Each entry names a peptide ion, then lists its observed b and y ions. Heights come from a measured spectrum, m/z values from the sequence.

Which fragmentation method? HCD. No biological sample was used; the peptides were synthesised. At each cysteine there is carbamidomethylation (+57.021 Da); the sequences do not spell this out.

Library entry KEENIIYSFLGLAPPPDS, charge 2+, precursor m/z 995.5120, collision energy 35
	512.235: 100 (y5)
	415.182: 79 (y4)
	318.130: 18 (y3)
	614.314: 5 (b5)
	727.398: 4 (b6)
	583.272: 3 (y6)
	890.462: 3 (b7)
	977.494: 2 (b8)
	1124.562: 2 (b9)
	1294.668: 2 (b11)
	221.077: 1 (y2)
	387.187: 1 (b3)
	501.230: 1 (b4)

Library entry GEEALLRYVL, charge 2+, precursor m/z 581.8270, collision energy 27
	663.419: 100 (y5)
	776.503: 87 (y6)
	932.484: 85 (b8)
	187.071: 80 (b2)
	847.540: 75 (y7)
	976.583: 56 (y8)
	1031.552: 54 (b9)
	769.420: 50 (b7)
	132.102: 38 (y1)
	316.114: 34 (b3)
	387.151: 28 (b4)
	385.214: 25 (b7²⁺)
	550.335: 24 (y4)
	231.170: 16 (y2)
	466.745: 15 (b8²⁺)
	500.235: 15 (b5)
	516.280: 5 (b9²⁺)
	553.316: 4 (y9²⁺)

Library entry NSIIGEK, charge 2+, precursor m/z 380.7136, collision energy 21
	446.261: 100 (y4)
	559.345: 77 (y5)
	333.177: 54 (y3)
	646.377: 37 (y6)
	202.082: 36 (b2)
	315.166: 22 (b3)
	147.113: 8 (y1)
	323.692: 4 (y6²⁺)
	276.155: 3 (y2)
	280.176: 3 (y5²⁺)
	428.250: 3 (b4)
	223.634: 1 (y4²⁺)

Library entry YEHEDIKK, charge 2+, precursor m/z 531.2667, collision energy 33
	147.113: 100 (y1)
	385.214: 95 (y6²⁺)
	674.242: 93 (b5)
	769.420: 65 (y6)
	430.172: 41 (b3)
	632.361: 37 (y5)
	275.208: 31 (y2)
	388.292: 30 (y3)
	787.326: 28 (b6)
	898.463: 22 (y7)
	449.735: 19 (y7²⁺)
	503.319: 15 (y4)
	293.113: 11 (b2)
	915.421: 11 (b7)
	559.215: 10 (b4)

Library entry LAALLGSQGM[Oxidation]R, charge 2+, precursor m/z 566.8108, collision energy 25
	651.288: 100 (y6)
	764.372: 52 (y7)
	369.250: 43 (b4)
	256.166: 40 (b3)
	185.128: 21 (b2)
	482.334: 17 (b5)
	948.493: 14 (y9)
	594.266: 13 (y5)
	877.456: 13 (y8)
	474.750: 11 (y9²⁺)
	379.176: 7 (y3)
	382.690: 7 (y7²⁺)
	439.232: 6 (y8²⁺)
	507.234: 5 (y4)
	510.269: 3 (y10²⁺)
	539.355: 3 (b6)
	175.119: 2 (y1)
	1019.530: 2 (y10)
	754.446: 1 (b8)